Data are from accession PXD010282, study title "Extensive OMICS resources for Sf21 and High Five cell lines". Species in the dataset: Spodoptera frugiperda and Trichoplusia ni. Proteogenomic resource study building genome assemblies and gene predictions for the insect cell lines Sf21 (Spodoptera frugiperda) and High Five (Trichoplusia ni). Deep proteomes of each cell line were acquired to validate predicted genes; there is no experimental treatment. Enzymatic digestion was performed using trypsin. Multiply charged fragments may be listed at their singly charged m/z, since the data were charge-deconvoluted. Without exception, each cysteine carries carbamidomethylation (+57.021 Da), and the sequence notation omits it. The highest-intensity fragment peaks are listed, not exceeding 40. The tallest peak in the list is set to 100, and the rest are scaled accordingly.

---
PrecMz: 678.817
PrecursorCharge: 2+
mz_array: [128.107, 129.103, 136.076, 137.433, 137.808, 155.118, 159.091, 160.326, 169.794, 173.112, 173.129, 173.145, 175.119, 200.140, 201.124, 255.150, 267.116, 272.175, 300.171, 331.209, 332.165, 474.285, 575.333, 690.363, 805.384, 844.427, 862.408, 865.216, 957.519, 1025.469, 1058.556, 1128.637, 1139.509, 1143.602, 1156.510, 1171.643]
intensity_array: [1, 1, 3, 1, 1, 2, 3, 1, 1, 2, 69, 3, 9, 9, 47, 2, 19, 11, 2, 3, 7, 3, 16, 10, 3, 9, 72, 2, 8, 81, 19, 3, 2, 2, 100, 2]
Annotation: y1 (175.119) | y3 (474.285) | y4 (575.333) | y5 (690.363) | y6 (805.384) | y7 (862.408) | y8 (1025.469) | y9 (1156.510) | b2 (201.124) | b3 (332.165) | a2 (173.129) | internal WL-CO (272.175) | internal WL (300.171) | imm. Y (136.076) | imm. W (159.091)
Putative peptide: TVMYGDDTWLR
Confidence: 0.99
Modifications: none
Intensity explained: 82%
Backbone bonds with an ion: 8 of 10